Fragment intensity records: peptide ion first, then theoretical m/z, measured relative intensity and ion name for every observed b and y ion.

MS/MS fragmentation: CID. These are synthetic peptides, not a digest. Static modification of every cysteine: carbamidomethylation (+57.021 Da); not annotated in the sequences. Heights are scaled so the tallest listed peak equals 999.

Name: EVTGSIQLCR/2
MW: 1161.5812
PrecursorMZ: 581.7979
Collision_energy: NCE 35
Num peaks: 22
175.119 48 y1
229.118 69 b2
330.166 36 b3
335.150 400 y2
345.192 11 y5^2
387.187 9 b4
388.708 17 y6^2
417.219 46 y7^2
448.234 479 y3
467.742 999 y8^2
474.219 47 b5
517.277 21 y9^2
576.292 558 y4
587.304 4 b6
689.376 282 y5
715.362 65 b7
776.408 128 y6
828.446 66 b8
833.430 277 y7
934.477 337 y8
988.477 39 b9
1033.546 2 y9

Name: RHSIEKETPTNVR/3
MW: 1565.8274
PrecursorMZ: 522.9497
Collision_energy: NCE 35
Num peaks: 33
175.119 43 y1
245.143 12 y4^2
247.645 11 b4^2
274.187 26 y2
293.669 274 y5^2
294.167 274 b2
312.167 58 b5^2
344.193 81 y6^2
376.214 166 b6^2
381.199 98 b3
388.230 60 y3
440.735 687 b7^2
472.762 140 y8^2
489.278 148 y4
491.259 930 b8^2
494.283 189 b4
537.283 32 y9^2
539.786 26 b9^2
586.331 999 y5
590.309 4 b10^2
593.825 21 y10^2
623.326 488 b5
637.341 52 y11^2
647.331 32 b11^2
687.378 531 y6
696.865 130 b12^2
705.870 83 y12^2
751.421 192 b6
816.421 332 y7
880.464 54 b7
944.516 22 y8
981.511 21 b8
1073.559 17 y9

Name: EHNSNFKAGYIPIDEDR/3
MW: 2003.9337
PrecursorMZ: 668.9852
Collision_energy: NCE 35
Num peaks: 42
267.109 29 b2
290.146 17 y2
365.151 3 b6^2
372.680 329 y6^2
381.152 10 b3
419.188 35 y3
429.199 50 b7^2
429.222 50 y7^2
464.717 11 b8^2
468.184 4 b4
493.228 8 b9^2
510.753 6 y8^2
534.215 99 y4
539.264 6 y9^2
574.760 56 b10^2
574.783 56 y10^2
582.227 17 b5
631.302 342 b11^2
638.830 16 y11^2
647.299 131 y5
712.364 64 y12^2
729.295 49 b6
736.370 41 b13^2
744.352 999 y6
769.386 25 y13^2
793.884 23 b14^2
812.902 51 y14^2
857.390 73 b7
857.436 73 y7
858.405 48 b15^2
869.923 267 y15^2
915.918 32 b16^2
928.427 2 b8
938.453 14 y16^2
985.449 3 b9
1020.500 15 y8
1077.521 37 y9
1148.512 35 b10
1148.558 35 y10
1261.596 34 b11
1276.653 1 y11
1358.649 1 b12

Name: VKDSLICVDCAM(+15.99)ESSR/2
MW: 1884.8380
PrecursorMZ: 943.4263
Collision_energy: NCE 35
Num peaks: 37
343.198 51 b3
349.183 47 y3
430.230 15 b4
458.252 7 b8^2
478.226 57 y4
515.766 27 b9^2
535.716 12 y9^2
543.314 98 b5
615.731 16 y10^2
625.261 42 y5
631.299 3 b11^2
656.398 277 b6
672.273 12 y11^2
696.298 71 y6
704.817 6 b12^2
728.815 11 y12^2
769.338 21 b13^2
772.331 16 y13^2
816.428 150 b7
856.329 390 y7
856.370 390 b15^2
893.892 78 y15^2
915.497 358 b8
971.356 411 y8
1030.524 322 b9
1070.424 242 y9
1190.554 21 b10
1230.455 999 y10
1261.592 77 b11
1343.539 407 y11
1408.627 21 b12
1456.623 51 y12
1537.670 46 b13
1543.655 143 y13
1624.702 26 b14
1658.682 88 y14
1711.734 13 b15